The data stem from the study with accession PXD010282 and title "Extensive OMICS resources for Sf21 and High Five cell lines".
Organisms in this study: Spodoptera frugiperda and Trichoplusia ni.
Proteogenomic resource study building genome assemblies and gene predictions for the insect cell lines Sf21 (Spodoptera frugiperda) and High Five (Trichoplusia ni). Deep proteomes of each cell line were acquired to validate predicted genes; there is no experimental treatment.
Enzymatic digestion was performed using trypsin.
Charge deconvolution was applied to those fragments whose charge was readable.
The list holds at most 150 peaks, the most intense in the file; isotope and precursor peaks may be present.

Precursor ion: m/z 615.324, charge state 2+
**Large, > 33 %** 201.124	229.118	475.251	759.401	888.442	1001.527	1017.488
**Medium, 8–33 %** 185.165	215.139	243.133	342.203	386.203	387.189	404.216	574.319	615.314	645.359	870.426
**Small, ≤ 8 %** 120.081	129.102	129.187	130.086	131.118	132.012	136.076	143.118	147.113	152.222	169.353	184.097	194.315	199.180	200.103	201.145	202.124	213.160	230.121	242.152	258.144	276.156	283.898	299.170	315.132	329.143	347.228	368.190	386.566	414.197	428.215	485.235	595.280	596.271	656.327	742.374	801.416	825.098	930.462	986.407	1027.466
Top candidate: DLIENAVAQEK (prob. 0.99)
Mods: none
Theoretical neutral mass: 1228.6299 Da
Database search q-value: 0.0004
Measured neutral mass: 1228.633 Da
Annotated peaks:
| m/z | ion |
|---|---|
| 147.113 | y1+ |
| 276.156 | y2+ |
| 404.216 | y3+ |
| 475.251 | y4+ |
| 574.319 | y5+ |
| 645.359 | y6+ |
| 759.401 | y7+ |
| 888.442 | y8+ |
| 1001.527 | y9+ |
| 229.118 | b2+ |
| 342.203 | b3+ |
| 656.327 | b6+ |
| 129.102 | y1-H2O+ |
| 130.086 | y1-NH3+ |
| 258.144 | y2-H2O+ |
| 386.203 | y3-H2O+ |
| 387.189 | y3-NH3+ |
| 742.374 | y7-NH3+ |
| 870.426 | y8-H2O+ |
| 201.124 | a2+ |
| 200.103 | internal-AQ |
| 215.139 | internal-IE-CO |
| 242.152 | internal-AVA |
| 243.133 | internal-IE |
| 299.170 | internal-VAQ |
| 315.132 | internal-ENA |
| 329.143 | internal-AQE |
| 414.197 | internal-ENAV |
| 428.215 | internal-IENA |
| 230.121 | b2+ isotope |